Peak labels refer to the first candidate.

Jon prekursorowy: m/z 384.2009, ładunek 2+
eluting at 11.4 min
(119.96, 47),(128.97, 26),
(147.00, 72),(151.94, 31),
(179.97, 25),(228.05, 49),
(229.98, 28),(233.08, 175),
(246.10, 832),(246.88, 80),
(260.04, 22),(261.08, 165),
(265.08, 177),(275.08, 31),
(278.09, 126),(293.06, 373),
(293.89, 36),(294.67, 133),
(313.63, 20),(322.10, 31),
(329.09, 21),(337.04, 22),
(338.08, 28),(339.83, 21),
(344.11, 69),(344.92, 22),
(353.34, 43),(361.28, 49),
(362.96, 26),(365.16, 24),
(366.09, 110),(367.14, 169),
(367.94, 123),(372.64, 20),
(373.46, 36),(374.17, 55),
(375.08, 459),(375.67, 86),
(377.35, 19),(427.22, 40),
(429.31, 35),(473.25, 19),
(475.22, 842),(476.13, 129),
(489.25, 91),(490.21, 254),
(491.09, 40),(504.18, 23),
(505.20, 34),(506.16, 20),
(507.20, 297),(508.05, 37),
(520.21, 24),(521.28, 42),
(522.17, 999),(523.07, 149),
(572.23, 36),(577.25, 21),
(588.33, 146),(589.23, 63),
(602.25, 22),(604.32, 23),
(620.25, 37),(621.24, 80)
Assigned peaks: {"y1": 147.00, "y2": 246.10, "y5": 475.22, "b2": 293.06, "b5": 522.17, "b6": 621.24, "y6-H2O": 620.25, "b2-H2O": 275.08, "b5-H2O": 504.18, "a2": 265.08, "prec-H2O^2": 375.08, "y5+i": 476.13, "b5+i": 523.07}
Hits:
  EYAASVK 30%
Measured neutral mass: 766.387 Da

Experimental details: The sample comes from Homo sapiens. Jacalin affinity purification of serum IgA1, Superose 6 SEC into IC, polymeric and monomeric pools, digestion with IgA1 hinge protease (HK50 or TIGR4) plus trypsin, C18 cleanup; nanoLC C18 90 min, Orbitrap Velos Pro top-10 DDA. Sample details: material: blood serum; extract: monomeric IgA1 fraction. Digestion enzyme: trypsin. These spectra were measured on LTQ Orbitrap Velos. Fragment m/z values are accurate only to about 0.5.